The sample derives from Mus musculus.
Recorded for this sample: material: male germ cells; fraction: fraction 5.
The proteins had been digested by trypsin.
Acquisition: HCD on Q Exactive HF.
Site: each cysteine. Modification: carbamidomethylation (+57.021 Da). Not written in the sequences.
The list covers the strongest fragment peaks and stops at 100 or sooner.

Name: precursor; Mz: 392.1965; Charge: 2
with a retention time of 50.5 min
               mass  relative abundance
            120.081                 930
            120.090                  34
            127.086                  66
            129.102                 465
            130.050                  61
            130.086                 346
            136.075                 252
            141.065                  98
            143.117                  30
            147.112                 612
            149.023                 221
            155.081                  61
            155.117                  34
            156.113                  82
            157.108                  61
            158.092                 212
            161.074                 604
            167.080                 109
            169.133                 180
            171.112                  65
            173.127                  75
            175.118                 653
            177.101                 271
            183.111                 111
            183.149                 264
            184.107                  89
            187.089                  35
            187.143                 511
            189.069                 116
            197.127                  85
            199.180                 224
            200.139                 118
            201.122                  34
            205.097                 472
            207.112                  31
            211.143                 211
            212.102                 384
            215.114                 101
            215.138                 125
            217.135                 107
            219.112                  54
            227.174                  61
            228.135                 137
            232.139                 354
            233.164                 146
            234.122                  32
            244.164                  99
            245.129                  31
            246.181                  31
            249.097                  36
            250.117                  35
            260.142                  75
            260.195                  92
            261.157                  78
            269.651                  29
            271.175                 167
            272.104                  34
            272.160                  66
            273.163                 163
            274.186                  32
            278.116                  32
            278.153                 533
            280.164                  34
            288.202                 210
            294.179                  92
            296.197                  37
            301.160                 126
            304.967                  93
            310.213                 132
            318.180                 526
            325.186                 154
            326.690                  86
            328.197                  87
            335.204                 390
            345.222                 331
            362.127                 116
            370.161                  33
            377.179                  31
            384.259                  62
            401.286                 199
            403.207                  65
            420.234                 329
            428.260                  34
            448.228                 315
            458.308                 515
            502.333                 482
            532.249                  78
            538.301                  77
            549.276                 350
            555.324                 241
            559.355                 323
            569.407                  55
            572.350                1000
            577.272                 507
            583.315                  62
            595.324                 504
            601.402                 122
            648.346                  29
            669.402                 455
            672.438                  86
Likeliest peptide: GMGFLMK 0.80
Precursor neutral mass: 782.378 Da
Fragment matches:
120.081: imm. F
129.102: y1-H2O+
130.086: y1-NH3+
147.112: y1+
161.074: a2+
189.069: b2+
260.142: y2-H2O+
278.153: y2+
538.301: y4+
595.324: y5+
Probable second peptide in the scan: LPNLLGR (2+), giving y1+ 175.118, b2+ 211.143, y2+ 232.139, b3+ 325.186, y3+ 345.222, y4+ 458.308, y5+ 572.350, y6+ 669.402